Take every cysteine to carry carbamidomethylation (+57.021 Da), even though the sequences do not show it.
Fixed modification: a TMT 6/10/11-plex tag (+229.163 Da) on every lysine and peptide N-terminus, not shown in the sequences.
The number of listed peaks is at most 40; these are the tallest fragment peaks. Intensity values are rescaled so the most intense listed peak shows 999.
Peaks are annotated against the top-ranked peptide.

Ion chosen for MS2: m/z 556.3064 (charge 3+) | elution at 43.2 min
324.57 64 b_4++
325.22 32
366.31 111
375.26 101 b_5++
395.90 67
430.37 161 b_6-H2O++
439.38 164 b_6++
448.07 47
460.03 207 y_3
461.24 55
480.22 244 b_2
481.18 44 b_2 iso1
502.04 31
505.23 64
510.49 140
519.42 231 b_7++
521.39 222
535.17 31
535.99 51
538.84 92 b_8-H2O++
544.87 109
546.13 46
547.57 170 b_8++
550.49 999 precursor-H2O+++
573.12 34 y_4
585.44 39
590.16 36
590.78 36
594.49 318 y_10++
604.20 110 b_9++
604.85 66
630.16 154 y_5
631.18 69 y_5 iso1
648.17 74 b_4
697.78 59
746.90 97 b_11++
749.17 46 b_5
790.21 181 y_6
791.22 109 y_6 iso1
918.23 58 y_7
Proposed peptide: HIPATQCGIWVR 0.99
Elemental formula: C72[13C]4H120N21[15N]O18S; Calculated monoisotopic mass: 1665.8976 Da; Error: -0.1 ppm; Intensity explained: 75%; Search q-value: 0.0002; Source protein: Neuropilin and tolloid-like protein 2 (Neto2, Q8BNJ6); Protein's organism: Mus musculus; Precursor neutral mass: 1665.897 Da; Residues whose order the peaks leave open: H1-I2, P3-A4, W10-V11

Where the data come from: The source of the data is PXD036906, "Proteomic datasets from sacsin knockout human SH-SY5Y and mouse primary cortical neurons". In terms of species, the sample is from Mus musculus. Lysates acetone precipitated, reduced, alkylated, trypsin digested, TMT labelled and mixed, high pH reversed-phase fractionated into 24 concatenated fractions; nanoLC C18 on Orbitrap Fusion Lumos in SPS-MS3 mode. Proteins were subjected to digestion with trypsin. Fragmentation type: CID. Fragment m/z values are accurate only to about 0.5.